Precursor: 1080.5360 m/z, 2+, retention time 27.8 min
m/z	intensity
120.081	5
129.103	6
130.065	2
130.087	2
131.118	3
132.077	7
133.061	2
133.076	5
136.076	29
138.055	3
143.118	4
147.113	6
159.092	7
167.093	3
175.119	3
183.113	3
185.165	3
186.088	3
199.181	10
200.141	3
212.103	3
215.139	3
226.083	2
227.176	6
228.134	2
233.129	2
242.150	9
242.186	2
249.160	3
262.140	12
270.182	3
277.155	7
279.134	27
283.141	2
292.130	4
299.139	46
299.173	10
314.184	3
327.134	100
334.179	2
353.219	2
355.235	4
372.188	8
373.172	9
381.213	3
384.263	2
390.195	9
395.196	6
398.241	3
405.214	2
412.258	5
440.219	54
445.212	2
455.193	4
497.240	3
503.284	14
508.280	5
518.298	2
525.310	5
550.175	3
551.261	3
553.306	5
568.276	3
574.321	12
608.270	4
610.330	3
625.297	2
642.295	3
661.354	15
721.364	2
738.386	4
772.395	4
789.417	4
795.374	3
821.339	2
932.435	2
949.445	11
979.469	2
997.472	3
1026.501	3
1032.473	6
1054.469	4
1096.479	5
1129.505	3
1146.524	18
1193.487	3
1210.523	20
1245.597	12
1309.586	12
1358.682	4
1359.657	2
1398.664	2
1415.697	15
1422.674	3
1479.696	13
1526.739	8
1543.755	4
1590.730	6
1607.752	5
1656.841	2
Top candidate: YYLIQGLVNM(+15.99)C(+57.02)QSALQDK
How sure: 90%
Mods: oxidation on M10 and carbamidomethylation on C11
Precursor mass error: +8.5 ppm
Matched intensity: 74%
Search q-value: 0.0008
Protein: BTB/POZ domain-containing adapter for CUL3-mediated RhoA degradation protein 2 (TNFAIP1, Q13829)
Taxon: Homo sapiens
Neutral mass: 2159.057 Da
Stretches of unproven order: none
Explained peaks: 147.113 y1, 262.140 y2, 390.195 y3, 503.284 y4, 574.321 y5, 661.354 y6, 789.417 y7, 949.445 y8, 1096.479 y9, 1210.523 y10, 1309.586 y11, 1422.674 y12, 1479.696 y13, 1607.752 y14, 327.134 b2, 440.219 b3, 553.306 b4, 738.386 b6, 129.103 y1-H2O, 130.087 y1-NH3, 372.188 y3-H2O, 373.172 y3-NH3, 1032.473 y9-CH4SO, 1146.524 y10-CH4SO, 1193.487 y10-NH3, 1245.597 y11-CH4SO, 1358.682 y12-CH4SO, 1415.697 y13-CH4SO, 1543.755 y14-CH4SO, 1590.730 y14-NH3, 795.374 y14-H2O++, 1656.841 y15-CH4SO, 721.364 b6-NH3, 299.139 a2, 525.310 a4, 186.088 int. QG, 199.181 int. LI-CO, 227.176 int. LI, 242.150 int. IQ, 249.160 int. YL-CO, 270.182 int. GLV, 277.155 int. YL, 299.173 int. IQG, 355.235 int. LIQ, 398.241 int. QGLV, 412.258 int. LIQG, 518.298 int. YLIQ, 550.175 int. NM(+15.99)C(+57.02)Q, 136.076 immonium Y

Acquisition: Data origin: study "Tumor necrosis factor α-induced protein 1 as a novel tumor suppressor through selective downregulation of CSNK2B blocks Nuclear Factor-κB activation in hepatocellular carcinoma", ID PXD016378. This sample is of Homo sapiens origin. The study examines TNFAIP1 as a tumor suppressor in hepatocellular carcinoma acting through CSNK2B and NF-κB. Interaction partners of Myc-tagged TNFAIP1 were pulled down from MHCC97H cells by anti-Myc co-immunoprecipitation and identified by LC-MS/MS. The sample: strain: MHCC97H; material: cells; genotype: overexpression of Myc-tagged TNFAIP1; treatment: anti-Myc co-immunoprecipitation; extract: anti-Myc pull-down, in-gel tryptic digest. Proteins were subjected to digestion with trypsin. Fragmentation: HCD; instrument: Q Exactive HF-X.